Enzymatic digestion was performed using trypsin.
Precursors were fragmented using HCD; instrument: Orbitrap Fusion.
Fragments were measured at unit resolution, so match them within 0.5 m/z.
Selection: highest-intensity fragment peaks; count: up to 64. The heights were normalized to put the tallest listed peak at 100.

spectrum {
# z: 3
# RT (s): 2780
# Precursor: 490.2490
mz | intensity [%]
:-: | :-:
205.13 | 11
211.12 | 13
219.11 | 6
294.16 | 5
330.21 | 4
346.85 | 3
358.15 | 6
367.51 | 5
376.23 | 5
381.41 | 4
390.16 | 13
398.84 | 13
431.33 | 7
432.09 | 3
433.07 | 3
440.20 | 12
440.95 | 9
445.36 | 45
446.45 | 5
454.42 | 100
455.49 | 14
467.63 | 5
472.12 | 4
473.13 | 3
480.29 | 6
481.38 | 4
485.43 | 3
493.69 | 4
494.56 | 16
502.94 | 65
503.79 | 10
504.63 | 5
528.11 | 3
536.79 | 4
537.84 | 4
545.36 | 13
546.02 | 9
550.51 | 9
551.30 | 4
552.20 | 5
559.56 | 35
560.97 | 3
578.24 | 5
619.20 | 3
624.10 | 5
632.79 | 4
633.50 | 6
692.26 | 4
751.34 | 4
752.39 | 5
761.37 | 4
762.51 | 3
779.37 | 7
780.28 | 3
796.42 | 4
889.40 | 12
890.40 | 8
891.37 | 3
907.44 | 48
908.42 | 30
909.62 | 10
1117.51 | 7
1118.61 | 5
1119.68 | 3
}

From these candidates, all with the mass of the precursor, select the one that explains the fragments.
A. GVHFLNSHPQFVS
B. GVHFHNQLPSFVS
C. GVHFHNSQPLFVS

Answer C: GVHFHNSQPLFVS. Matched ions (b and y): 9 for A, 11 for B and 15 for C.

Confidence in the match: 99%
Assigned peaks: 205.13: y2; 294.16: b3; 578.24: b5; 692.26: b6; 346.85: b6++; 779.37: b7; 390.16: b7++; 907.44: b8; 454.42: b8++; 502.94: b9++; 1117.51: b10; 559.56: b10++; 632.79: b11++; 761.37: b7-H2O; 889.40: b8-H2O; 445.36: b8-H2O++; 550.51: b10-H2O++; 780.28: b7 isotope; 890.40: b8-H2O isotope; 908.42: b8 isotope; 1118.61: b10 isotope